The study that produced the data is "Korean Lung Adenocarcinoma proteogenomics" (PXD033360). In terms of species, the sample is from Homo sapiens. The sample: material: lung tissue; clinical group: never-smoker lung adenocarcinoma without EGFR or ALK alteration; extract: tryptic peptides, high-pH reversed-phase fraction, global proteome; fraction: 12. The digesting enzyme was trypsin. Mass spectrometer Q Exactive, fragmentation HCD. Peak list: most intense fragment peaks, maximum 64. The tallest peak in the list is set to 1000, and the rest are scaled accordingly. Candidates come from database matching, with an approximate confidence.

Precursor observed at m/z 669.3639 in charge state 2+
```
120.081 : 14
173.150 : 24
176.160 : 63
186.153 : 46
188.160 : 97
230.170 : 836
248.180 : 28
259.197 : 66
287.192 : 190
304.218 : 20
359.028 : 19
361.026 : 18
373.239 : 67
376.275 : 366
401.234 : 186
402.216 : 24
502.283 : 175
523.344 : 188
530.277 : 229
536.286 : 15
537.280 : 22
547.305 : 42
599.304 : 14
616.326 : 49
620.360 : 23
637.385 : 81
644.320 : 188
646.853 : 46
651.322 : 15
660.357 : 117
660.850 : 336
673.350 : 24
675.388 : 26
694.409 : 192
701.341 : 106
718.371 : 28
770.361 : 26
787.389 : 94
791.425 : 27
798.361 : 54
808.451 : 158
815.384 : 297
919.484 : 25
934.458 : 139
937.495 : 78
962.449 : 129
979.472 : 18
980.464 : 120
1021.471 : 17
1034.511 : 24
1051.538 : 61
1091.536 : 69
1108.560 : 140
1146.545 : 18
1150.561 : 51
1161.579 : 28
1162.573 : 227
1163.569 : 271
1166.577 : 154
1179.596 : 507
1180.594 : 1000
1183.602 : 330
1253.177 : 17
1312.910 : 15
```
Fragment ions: 120.081 [imm F] | 230.170 [intact tag] | 259.197 [a1] | 287.192 [b1] | 373.239 [a2] | 376.275 [y1] | 401.234 [b2] | 502.283 [a3] | 523.344 [y2] | 530.277 [b3] | 616.326 [a4] | 620.360 [y3-NH3] | 637.385 [y3] | 644.320 [b4] | 660.357 [precursor-H2O++] | 660.850 [precursor-NH3++] | 673.350 [a5] | 694.409 [y4] | 701.341 [b5] | 787.389 [a6] | 791.425 [y5-NH3] | 798.361 [b6-NH3] | 808.451 [y5] | 815.384 [b6] | 919.484 [y6-H2O] | 934.458 [a7] | 937.495 [y6] | 962.449 [b7] | 1034.511 [y7-NH3] | 1051.538 [y7]
Candidate sequences:
1) [+229.1629]-GNENGNFK[+229.1629] [99%]
PTMs: a TMT 6/10/11-plex tag on the N-terminus and a TMT 6/10/11-plex tag on K8 | Elemental formula: C52[13C]8H94N14[15N]2O18 | Explained intensity: 56% | Bonds covered: 7 of 7 | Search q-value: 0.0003 | Protein's organism: Homo sapiens | Precursor neutral mass: 1336.713 Da | Residues whose order the peaks leave open: none